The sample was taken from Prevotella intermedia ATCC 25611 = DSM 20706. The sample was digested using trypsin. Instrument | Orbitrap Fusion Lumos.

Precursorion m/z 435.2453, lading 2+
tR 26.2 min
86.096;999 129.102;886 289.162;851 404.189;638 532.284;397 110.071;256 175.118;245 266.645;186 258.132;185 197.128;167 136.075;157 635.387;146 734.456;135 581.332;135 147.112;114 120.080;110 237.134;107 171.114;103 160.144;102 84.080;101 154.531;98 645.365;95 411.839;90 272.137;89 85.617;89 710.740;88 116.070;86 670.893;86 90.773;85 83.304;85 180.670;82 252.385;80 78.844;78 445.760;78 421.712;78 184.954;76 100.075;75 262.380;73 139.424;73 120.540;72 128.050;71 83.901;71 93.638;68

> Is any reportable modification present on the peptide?
Yes. Mods: cyclisation to pyroglutamate on the N-terminus.

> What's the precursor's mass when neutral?
868.476 Da, the result of (m/z minus 1.00728) times 2.

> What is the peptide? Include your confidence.
1) [Gln->pyro-Glu]-QLLKDNR (prob. 99%)

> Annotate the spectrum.
84.080: imm K-NH3, 86.096: imm L/I, 175.118: y1, 197.128: a2, 258.132: y4-NH3²⁺, 266.645: y4²⁺, 272.137: y2-NH3, 289.162: y2, 404.189: y3, 532.284: y4, 581.332: b5, 645.365: y5

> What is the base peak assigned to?
The ion at m/z 86.096 is imm L/I, corresponding to the immonium ion of leucine or isoleucine.